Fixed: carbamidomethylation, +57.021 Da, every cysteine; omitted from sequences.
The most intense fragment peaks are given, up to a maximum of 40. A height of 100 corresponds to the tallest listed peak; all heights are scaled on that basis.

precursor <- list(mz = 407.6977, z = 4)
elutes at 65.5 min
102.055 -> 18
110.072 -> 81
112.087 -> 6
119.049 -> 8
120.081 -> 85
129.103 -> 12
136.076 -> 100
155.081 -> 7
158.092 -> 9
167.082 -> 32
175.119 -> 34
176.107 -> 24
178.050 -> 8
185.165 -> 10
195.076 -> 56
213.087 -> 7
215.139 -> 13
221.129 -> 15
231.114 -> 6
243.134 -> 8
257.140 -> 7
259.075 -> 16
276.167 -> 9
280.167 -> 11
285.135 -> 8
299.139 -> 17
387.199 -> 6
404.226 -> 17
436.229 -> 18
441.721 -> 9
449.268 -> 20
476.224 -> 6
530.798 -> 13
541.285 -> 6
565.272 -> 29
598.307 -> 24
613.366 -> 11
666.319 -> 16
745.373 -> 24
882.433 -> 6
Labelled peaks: 102.06 is a1; 110.07 is immonium H; 112.09 is immonium R-NH3; 120.08 is immonium F; 158.09 is y1-NH3; 175.12 is y1; 213.09 is b2-CH4SO; 215.14 is internal LE-CO; 243.13 is internal LE; 257.14 is internal HF-CO; 259.08 is b2-H2O; 276.17 is y2; 285.14 is internal HF; 387.20 is y3-NH3; 404.23 is y3; 441.72 is y7++; 541.29 is y4; 598.31 is y5; 745.37 is y6; 882.43 is y7
Best hit: EM[Oxidation]LEAGVHFGHQTR
Conf.: secure
Monoisotopic mass: 1626.7573 Da | Cleavages seen: 7 of 13 | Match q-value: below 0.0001 | Protein match: Small ribosomal subunit protein uS2 (rpsB, Q7WJ94) | Residues: 6-19 | Observed mass: 1626.762 Da

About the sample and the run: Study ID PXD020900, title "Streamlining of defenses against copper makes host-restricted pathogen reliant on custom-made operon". The sample under study is from Bordetella bronchiseptica. Recorded for this sample: material: cells; medium: Stainer-Scholte medium. Digestion was done with trypsin. Measurements were performed with Q Exactive as the instrument.